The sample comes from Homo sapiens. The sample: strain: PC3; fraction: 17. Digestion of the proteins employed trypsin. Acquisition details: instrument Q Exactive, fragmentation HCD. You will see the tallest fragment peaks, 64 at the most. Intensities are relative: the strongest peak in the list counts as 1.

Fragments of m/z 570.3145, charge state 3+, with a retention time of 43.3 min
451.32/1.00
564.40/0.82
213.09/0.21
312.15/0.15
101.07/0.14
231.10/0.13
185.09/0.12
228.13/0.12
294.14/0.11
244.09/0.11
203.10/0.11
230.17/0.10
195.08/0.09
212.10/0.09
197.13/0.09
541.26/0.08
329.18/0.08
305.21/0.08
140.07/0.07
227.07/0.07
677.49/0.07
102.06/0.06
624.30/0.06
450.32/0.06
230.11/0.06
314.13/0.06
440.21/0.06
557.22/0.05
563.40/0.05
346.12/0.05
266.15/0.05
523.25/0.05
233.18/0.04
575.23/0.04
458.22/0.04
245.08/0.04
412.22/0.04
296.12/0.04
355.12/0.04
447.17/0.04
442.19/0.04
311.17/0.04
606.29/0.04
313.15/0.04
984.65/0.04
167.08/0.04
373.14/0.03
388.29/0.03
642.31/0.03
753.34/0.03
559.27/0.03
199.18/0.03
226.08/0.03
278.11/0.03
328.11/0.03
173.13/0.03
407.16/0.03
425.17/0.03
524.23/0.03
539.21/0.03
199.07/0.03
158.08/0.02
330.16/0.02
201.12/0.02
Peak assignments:
| m/z | ion |
|---|---|
| 451.32 | y1 +K(+304.21) |
| 564.40 | y2 +L |
| 677.49 | y3 +I |
| 231.10 | b2 +ET |
| 330.16 | b3 +V |
| 458.22 | b4 +Q |
| 559.27 | b5 +T |
| 213.09 | b2-H2O |
| 312.15 | b3-H2O |
| 440.21 | b4-H2O |
| 541.26 | b5-H2O |
| 642.31 | b6-H2O |
| 102.06 | a1 |
| 203.10 | a2 |
| 173.13 | internal-TV-CO |
| 201.12 | internal-TV |
| 212.10 | internal-QT-H2O |
| 227.07 | internal-ED-H2O |
| 228.13 | internal-VQ |
| 230.11 | internal-QT |
| 244.09 | internal-DQ |
| 245.08 | internal-ED |
| 311.17 | internal-TVQ-H2O |
| 328.11 | internal-TED-H2O |
| 329.18 | internal-TVQ |
| 346.12 | internal-TED |
| 355.12 | internal-EDQ-H2O |
| 373.14 | internal-EDQ |
| 447.17 | internal-TTED |
| 101.07 | immonium Q |
| 305.21 | tag ion |
Possible identities:
1) ETVQTTEDQILK(+304.21) (confident, 99%)
PTMs: a TMTpro tag on K12 | Precursor error: +0.1 ppm | Matched intensity: 71% | Protein match: Vinculin (VCL, P18206) | Protein's organism: Homo sapiens